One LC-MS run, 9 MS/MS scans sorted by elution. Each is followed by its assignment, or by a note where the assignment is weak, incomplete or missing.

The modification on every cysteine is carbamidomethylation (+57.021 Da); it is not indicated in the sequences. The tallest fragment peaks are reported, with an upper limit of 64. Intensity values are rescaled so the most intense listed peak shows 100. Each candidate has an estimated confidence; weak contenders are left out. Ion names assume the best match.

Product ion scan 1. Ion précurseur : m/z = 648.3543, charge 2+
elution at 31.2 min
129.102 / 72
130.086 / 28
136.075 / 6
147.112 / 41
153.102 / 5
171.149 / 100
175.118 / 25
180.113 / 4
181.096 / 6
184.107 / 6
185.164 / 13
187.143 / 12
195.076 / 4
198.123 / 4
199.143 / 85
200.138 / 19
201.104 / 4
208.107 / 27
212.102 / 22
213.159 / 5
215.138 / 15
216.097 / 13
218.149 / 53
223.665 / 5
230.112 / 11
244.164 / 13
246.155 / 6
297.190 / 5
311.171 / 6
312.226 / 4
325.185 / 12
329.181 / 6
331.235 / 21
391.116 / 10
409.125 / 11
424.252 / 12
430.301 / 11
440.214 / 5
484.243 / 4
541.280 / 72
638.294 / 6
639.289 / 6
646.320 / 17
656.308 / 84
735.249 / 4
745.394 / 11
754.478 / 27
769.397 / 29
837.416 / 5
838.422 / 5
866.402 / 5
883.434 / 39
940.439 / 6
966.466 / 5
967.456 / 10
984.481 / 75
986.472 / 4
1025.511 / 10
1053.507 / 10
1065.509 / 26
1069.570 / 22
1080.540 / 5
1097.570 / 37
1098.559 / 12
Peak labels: none made
Leading candidate: not identified

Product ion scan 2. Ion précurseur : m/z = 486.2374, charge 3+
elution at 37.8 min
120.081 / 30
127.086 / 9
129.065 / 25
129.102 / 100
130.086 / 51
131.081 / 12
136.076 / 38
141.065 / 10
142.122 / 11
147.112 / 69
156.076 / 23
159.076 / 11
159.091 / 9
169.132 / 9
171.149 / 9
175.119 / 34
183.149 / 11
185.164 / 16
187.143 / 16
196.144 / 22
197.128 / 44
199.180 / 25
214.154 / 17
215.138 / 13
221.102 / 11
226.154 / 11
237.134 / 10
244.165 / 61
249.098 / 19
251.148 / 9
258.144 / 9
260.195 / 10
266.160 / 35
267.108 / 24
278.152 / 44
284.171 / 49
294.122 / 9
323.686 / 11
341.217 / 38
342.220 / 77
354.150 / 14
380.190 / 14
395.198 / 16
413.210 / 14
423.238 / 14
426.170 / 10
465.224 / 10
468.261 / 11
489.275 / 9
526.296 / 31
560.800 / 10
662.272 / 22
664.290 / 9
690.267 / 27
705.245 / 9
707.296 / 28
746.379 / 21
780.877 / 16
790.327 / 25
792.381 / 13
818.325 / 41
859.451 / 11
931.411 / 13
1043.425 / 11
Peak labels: none made
Leading candidate: none found

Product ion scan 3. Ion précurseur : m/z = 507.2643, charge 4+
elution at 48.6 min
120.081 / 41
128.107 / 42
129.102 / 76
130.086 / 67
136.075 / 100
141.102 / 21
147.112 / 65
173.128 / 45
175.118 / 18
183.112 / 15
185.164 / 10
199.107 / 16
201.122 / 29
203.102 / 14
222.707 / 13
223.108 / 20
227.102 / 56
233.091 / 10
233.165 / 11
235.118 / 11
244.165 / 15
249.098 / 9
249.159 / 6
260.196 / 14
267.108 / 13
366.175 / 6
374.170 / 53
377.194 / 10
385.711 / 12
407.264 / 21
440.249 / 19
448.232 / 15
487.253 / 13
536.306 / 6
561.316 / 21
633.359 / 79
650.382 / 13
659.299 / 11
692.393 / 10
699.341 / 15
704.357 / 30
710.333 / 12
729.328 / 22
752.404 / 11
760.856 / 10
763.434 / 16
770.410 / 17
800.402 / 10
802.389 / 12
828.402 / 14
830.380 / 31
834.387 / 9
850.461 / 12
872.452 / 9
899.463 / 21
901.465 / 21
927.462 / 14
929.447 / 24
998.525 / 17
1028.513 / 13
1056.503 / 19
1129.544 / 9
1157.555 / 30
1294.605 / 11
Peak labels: none made
Leading candidate: unassigned

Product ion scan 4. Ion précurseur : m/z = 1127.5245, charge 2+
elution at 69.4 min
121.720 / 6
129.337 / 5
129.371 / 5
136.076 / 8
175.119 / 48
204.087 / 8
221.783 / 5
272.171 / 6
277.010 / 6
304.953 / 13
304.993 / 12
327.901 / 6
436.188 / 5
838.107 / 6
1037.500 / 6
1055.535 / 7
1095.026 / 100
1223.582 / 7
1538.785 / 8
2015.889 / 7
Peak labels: none made
Leading candidate: unassigned

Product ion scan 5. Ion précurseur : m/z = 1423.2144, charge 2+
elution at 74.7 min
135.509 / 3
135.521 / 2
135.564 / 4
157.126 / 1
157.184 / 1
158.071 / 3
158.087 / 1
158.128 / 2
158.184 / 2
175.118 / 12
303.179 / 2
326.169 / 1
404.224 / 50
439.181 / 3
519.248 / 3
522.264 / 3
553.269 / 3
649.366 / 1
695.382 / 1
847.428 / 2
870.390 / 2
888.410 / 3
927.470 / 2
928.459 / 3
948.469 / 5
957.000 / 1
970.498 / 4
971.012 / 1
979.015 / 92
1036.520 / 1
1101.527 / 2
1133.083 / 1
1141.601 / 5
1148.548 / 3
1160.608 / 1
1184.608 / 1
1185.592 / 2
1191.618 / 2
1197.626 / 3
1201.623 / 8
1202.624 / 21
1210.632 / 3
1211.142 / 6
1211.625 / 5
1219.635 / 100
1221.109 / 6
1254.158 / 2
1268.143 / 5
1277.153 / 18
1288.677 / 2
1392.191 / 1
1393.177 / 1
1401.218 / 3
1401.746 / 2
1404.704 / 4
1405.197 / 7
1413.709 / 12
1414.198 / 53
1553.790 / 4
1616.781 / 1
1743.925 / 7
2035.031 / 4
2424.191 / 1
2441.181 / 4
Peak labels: none made
Leading candidate: unknown

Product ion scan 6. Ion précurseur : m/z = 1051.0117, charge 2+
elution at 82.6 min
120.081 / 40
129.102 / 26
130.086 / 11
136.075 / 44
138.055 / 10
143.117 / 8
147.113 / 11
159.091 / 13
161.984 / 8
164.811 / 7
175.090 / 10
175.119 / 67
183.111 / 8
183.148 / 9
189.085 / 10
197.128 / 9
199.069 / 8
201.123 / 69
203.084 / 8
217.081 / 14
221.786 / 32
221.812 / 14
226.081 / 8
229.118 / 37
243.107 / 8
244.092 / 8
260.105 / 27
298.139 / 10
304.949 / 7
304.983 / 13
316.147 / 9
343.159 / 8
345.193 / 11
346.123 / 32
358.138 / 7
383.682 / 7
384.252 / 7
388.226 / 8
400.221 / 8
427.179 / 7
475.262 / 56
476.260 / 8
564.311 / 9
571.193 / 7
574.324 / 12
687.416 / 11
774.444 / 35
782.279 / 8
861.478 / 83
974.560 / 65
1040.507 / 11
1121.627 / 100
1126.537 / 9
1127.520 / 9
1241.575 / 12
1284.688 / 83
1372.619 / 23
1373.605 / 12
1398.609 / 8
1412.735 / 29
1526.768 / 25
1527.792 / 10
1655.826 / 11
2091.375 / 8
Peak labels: none made
Leading candidate: unassigned

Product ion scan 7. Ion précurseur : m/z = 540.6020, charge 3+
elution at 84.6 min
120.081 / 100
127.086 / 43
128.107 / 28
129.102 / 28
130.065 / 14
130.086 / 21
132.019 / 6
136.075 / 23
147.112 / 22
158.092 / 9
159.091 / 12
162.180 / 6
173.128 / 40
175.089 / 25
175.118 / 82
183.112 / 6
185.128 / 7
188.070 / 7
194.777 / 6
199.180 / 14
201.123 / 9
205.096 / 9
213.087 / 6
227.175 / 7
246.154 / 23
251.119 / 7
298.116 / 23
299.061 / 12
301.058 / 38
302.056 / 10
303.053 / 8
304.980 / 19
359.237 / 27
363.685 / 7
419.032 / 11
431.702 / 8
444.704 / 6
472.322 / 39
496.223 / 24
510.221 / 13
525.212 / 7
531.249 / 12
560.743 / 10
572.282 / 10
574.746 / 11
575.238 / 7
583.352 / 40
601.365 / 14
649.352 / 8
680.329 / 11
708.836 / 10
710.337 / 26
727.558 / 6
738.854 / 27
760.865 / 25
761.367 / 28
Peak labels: none made
Leading candidate: no peptide assigned

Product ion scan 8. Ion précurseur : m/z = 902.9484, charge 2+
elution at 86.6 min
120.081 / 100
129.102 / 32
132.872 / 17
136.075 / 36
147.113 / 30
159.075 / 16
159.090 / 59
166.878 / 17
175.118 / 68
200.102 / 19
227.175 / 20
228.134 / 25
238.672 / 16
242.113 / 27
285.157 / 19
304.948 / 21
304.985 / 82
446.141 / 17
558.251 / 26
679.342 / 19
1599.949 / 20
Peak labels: none made
Leading candidate: no confident match

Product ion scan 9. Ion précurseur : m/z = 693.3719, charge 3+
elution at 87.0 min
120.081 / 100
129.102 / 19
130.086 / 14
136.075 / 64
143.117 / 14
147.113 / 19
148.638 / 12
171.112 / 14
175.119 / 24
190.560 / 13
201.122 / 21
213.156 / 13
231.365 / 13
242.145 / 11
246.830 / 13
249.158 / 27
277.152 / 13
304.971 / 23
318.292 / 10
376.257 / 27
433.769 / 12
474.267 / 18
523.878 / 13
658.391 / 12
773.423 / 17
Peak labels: none made
Leading candidate: no reliable match

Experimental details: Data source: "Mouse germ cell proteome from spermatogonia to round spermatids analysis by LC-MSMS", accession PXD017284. Origin (species): Mus musculus. Sample details: material: male germ cells; fraction: fraction 3. Proteins were digested with trypsin. Mass spectrometer Q Exactive HF, fragmentation HCD.